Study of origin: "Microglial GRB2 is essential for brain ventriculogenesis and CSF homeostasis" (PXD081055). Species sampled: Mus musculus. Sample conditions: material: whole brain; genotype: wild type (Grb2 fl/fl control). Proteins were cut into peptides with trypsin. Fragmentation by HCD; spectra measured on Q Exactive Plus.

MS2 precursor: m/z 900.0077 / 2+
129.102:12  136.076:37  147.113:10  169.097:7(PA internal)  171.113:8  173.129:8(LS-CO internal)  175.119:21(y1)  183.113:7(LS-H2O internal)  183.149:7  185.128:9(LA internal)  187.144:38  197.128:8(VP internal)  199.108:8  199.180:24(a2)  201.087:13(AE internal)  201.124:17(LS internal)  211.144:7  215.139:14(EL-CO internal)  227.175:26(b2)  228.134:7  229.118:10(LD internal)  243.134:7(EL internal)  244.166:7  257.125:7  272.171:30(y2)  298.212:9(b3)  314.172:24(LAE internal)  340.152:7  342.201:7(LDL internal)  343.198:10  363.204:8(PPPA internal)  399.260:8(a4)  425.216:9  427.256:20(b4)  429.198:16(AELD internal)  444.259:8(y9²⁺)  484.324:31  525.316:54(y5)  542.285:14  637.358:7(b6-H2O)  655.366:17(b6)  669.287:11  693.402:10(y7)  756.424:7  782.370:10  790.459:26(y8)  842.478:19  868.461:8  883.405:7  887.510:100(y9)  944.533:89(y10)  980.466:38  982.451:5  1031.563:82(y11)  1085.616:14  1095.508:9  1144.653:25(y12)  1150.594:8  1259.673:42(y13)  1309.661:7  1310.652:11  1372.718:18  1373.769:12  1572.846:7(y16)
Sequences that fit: {"LLAELDLSGPPPAPGVPR": "99%"}
Modified residues: none | Precursor error: +1.1 ppm | Bond coverage: 13 of 17 | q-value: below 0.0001 | Protein: GTP-binding protein REM 2 (Rem2, Q8VEL9) | Protein's organism: Mus musculus